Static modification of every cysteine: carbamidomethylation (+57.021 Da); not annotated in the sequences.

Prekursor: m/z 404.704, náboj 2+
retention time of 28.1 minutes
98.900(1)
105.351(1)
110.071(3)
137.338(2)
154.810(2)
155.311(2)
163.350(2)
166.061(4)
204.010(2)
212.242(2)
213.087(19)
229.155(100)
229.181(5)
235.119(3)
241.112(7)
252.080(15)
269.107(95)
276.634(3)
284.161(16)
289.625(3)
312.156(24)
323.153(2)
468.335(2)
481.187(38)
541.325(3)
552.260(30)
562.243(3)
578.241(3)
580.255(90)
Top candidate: MHPDVPL, highly likely
Monoisotopic mass: 807.3949 Da
Intensity explained: 85%
Source protein: Aspartate-semialdehyde dehydrogenase (asd, A0A0D8FTG2)
Protein positions: 102-108
Cleavage: one end was not made by the enzyme
Explained peaks:
y2: 229.16
b2: 269.11
b5: 580.26
b4: 481.19
a5: 552.26
PDV internal: 312.16
PD internal: 213.09
a2: 241.11
HP internal: 235.12
imm H: 110.07
b5-H2O: 562.24

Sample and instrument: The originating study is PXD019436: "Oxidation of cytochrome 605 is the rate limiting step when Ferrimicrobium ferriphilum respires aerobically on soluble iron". This one is from Ferrimicrobium acidiphilum DSM 19497. The sample: strain: DSM 19497; material: cells. Peptides were produced with trypsin as the protease. The spectra come from Orbitrap Fusion, and fragmentation was by HCD.